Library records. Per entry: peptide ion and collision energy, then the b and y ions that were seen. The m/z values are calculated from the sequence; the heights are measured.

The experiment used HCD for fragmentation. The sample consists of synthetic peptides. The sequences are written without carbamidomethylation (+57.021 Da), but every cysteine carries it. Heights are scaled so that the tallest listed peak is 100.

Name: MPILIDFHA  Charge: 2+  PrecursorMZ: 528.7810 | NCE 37
227.114	100	y2
229.101	16	b2
342.185	43	b3
374.182	50	y3
455.269	8	b4
463.261	9	y8^2
489.209	39	y4
602.293	34	y5
715.377	85	y6
828.461	30	y7
925.514	19	y8

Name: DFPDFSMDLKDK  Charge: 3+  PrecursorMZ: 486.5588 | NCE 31
147.113	16	y1
252.163	18	y4^2
262.140	18	y2
263.103	19	b2
360.155	14	b3
375.197	2	y6^2
390.235	15	y3
418.713	5	y7^2
492.247	13	y8^2
503.319	20	y4
549.760	18	y9^2
598.287	100	y10^2
618.346	16	y5
749.386	16	y6
836.418	38	y7
983.487	41	y8
1098.514	35	y9

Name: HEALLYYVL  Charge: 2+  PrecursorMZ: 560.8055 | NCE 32
132.102	14	y1
231.170	20	y2
267.109	9	b2
338.146	8	b3
451.230	17	b4
564.314	46	b5
727.377	100	b6
890.441	49	b7
989.509	4	b8

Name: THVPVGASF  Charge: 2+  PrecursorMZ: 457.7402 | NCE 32
166.086	100	y1
239.114	43	b2
253.118	47	y2
338.182	66	b3
435.235	3	b4
534.303	3	b5
591.325	11	b6
662.362	14	b7
749.394	6	b8

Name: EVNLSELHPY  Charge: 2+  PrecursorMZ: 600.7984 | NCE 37
182.081	14	y1
229.118	31	b2
279.134	100	y2
343.161	30	b3
416.193	39	y3
456.245	3	b4
529.277	16	y4
658.320	12	y5
745.352	65	y6
858.436	15	y7
972.479	21	y8